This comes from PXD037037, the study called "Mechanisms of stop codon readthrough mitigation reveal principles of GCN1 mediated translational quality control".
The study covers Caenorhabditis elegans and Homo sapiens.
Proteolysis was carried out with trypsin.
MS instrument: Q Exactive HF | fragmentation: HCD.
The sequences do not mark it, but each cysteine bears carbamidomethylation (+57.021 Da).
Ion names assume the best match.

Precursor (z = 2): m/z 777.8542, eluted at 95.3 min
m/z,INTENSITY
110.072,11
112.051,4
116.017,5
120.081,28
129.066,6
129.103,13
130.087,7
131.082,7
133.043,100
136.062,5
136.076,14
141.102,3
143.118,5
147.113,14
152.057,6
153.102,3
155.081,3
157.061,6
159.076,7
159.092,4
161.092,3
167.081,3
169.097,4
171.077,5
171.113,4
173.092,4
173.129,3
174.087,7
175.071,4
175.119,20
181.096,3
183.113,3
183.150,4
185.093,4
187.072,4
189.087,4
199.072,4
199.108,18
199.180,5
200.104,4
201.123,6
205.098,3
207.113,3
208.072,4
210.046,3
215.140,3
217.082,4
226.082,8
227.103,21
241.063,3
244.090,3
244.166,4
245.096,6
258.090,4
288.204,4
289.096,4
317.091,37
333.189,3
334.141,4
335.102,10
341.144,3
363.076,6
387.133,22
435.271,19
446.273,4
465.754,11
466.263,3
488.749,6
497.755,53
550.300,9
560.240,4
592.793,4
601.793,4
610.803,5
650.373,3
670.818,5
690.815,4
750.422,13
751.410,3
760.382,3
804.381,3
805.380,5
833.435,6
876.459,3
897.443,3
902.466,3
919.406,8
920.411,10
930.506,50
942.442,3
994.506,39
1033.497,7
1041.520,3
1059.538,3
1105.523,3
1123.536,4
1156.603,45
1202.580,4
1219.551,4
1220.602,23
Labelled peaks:
  175.119 y1
  288.204 y2
  435.271 y3
  550.300 y4
  750.422 y6
  897.443 y7
  994.506 y8
  497.755 y8^2+
  1123.536 y9
  1220.602 y10
  610.803 y10^2+
  690.815 y11^2+
  175.071 b2
  335.102 b3
  930.506 y8-CH4SO
  465.754 y8-CH4SO^2+
  488.749 y8-H2O^2+
  1105.523 y9-H2O
  1156.603 y10-CH4SO
  1202.580 y10-H2O
  601.793 y10-H2O^2+
  157.061 b2-H2O
  317.091 b3-H2O
  387.133 int(CPE)
  560.240 int(PM[Oxidation]TVD)
  120.081 F immonium
  133.043 C(cam) immonium
Peptide call: SSCPEPM[Oxidation]TVDFIR
Certainty: 99%
Explained intensity: 58%; Neutral mass: 1553.694 Da; Order not fixed by the main ion series: T8-V9